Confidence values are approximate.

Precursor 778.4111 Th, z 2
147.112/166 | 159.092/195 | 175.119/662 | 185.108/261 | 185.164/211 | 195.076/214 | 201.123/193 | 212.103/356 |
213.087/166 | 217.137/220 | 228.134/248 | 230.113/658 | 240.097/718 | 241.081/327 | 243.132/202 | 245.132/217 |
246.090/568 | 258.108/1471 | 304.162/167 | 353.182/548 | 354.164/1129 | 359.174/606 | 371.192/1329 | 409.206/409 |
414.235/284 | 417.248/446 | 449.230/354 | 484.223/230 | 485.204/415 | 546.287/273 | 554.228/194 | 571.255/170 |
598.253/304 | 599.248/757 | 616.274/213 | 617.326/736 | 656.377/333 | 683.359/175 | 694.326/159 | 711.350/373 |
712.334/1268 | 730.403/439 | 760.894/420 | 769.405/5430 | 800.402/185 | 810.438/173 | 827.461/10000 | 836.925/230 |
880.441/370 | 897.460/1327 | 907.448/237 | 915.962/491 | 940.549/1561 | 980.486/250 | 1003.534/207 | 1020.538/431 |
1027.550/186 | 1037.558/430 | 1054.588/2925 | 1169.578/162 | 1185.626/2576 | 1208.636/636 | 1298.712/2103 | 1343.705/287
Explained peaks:
| m/z | ion |
|---|---|
| 175.119 | y1 |
| 304.162 | y2 |
| 417.248 | y3 |
| 546.287 | y4 |
| 617.326 | y5 |
| 730.403 | y6 |
| 827.461 | y7 |
| 414.235 | y7^2 |
| 940.549 | y8 |
| 1054.588 | y9 |
| 1185.626 | y10 |
| 1298.712 | y11 |
| 258.108 | b2 |
| 371.192 | b3 |
| 616.274 | b5 |
| 810.438 | y7-NH3 |
| 1037.558 | y9-NH3 |
| 240.097 | b2-H2O |
| 241.081 | b2-NH3 |
| 353.182 | b3-H2O |
| 354.164 | b3-NH3 |
| 484.223 | b4-H2O |
| 485.204 | b4-NH3 |
| 599.248 | b5-NH3 |
| 711.350 | b6-H2O |
| 712.334 | b6-NH3 |
| 230.113 | a2 |
| 769.405 | parent-H2O^2 |
| 217.137 | internal LM-CO |
| 228.134 | internal NL |
| 243.132 | internal EL |
| 245.132 | internal LM |
| 246.090 | internal MN |
| 359.174 | internal LMN |
Sequence: QELMNLPIAELER - 99%
Formula: C67H114N18O22S
Theoretical neutral mass: 1554.8076 Da
Precursor mass error: +0.0 ppm
Share of listed intensity explained: 81%
Bond coverage: 11 of 12
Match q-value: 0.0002

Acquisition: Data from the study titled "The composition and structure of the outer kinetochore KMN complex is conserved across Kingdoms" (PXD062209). Organism: Arabidopsis thaliana. Sample details: material: cell suspension culture; extract: GSrhino affinity purification, on-bead digest. The protease here was trypsin. These spectra were measured on Q Exactive.